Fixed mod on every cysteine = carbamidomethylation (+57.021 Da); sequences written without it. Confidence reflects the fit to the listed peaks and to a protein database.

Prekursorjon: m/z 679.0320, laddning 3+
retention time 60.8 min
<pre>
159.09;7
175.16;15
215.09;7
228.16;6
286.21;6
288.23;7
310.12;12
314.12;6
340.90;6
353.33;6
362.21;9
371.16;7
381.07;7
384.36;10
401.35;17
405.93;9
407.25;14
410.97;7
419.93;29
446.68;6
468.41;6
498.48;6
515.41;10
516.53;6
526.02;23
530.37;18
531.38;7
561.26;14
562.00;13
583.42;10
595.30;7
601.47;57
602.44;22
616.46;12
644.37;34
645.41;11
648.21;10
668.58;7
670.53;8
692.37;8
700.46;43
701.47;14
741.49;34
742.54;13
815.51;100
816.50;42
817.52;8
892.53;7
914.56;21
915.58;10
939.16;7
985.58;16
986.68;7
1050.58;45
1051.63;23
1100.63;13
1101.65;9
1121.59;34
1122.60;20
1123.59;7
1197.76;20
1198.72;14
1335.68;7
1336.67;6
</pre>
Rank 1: ASSLREPPPDAVDVAELLR
Conf.: almost certain
Competing matches: none in contention
Mods: none | Chemical formula: C88H147N25O30 | Theoretical neutral mass: 2034.0746 Da | Error: -0.2 ppm | Taxon: Mus musculus | Observed mass: 2034.074 Da | Cleavage: one end was not made by the enzyme | Order not fixed by the main ion series: A1-S2, S3-R5
Marked peaks:
<pre>
159.09;7 b2
175.16;15 y1
215.09;7 ?
228.16;6 b3-18
286.21;6 ?
288.23;7 y2
310.12;12 ?
314.12;6 ?
340.90;6 ?
353.33;6 ?
362.21;9 ?
371.16;7 b7^2
381.07;7 ?
384.36;10 y3-17
401.35;17 y3
405.93;9 ?
407.25;14 ?
410.97;7 ?
419.93;29 b8^2
446.68;6 ?
468.41;6 b9^2
498.48;6 ?
515.41;10 b5
516.53;6 ?
526.02;23 b10^2
530.37;18 y4
531.38;7 y4 iso1
561.26;14 b11^2
562.00;13 ?
583.42;10 y5-18
595.30;7 ?
601.47;57 y5
602.44;22 y5 iso1
616.46;12 ?
644.37;34 b6
645.41;11 b6 iso1
648.21;10 y12^2
668.58;7 b13^2
670.53;8 ?
692.37;8 ?
700.46;43 y6
701.47;14 y6 iso1
741.49;34 b7
742.54;13 b7 iso1
815.51;100 y7
816.50;42 y7 iso1
817.52;8 ?
892.53;7 ?
914.56;21 y8
915.58;10 y8 iso1
939.16;7 y17^2
985.58;16 y9
986.68;7 y9 iso1
1050.58;45 b10
1051.63;23 b10 iso1
1100.63;13 y10
1101.65;9 y10 iso1
1121.59;34 b11
1122.60;20 b11 iso1
1123.59;7 ?
1197.76;20 y11
1198.72;14 y11 iso1
1335.68;7 b13
1336.67;6 b13 iso1
</pre>

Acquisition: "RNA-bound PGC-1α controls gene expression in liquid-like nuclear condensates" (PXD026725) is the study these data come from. Organism of origin: Mus musculus. C2C12 myotube nuclear extracts incubated with His-tagged PGC-1α CTD (or no bait), RNase A or RNasin pretreatment; His pull-down, TCA precipitation, trypsin digest, C18 cleanup; nanoLC-MS/MS DDA on Orbitrap Fusion Lumos; Progenesis export. The peptides result from digestion with trypsin. The fragment scans are low resolution (about ±0.5 m/z).